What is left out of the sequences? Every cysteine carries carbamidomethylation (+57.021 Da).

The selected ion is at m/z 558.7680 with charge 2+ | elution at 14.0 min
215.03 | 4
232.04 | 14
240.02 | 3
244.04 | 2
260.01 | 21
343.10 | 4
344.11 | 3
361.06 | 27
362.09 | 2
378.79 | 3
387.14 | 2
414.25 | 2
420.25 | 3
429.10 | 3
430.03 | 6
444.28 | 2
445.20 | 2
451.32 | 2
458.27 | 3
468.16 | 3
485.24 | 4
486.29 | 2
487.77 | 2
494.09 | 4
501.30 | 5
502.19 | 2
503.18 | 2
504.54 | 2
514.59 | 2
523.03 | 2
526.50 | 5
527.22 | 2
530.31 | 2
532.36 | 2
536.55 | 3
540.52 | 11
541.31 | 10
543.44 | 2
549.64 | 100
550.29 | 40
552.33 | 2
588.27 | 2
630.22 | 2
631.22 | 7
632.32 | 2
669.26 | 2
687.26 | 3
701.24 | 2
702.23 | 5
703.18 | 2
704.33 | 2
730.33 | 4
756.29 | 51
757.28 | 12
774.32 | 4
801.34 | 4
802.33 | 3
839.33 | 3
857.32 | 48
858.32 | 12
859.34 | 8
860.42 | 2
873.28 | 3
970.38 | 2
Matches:
1. CVTPASEQPK | 0.90
Modifications: only the fixed ones | Chemical formula: C46H77N13O17S | Calculated monoisotopic mass: 1115.5281 Da | Precursor error: -6.0 ppm | Bond coverage: 5 of 9 | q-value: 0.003 | Observed mass: 1115.521 Da | Stretches of unproven order: C1-V2, A5-Q8
Peak assignments: {"232.04": "a2", "244.04": "y2", "260.01": "b2", "343.10": "b3-18", "361.06": "b3", "362.09": "b3 isotope", "378.79": "y7^2", "429.10": "y8^2", "430.03": "a4", "458.27": "b4", "549.64": "parent-18^2", "756.29": "y7", "757.28": "y7 isotope", "839.33": "y8-18", "857.32": "y8", "858.32": "y8 isotope", "873.28": "b8", "970.38": "b9"}

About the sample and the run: Spectra were acquired by CID fragmentation; the instrument was Orbitrap Fusion ETD. Expect fragment mass errors of up to 0.5 m/z. No biological sample was used; the peptides were synthesised.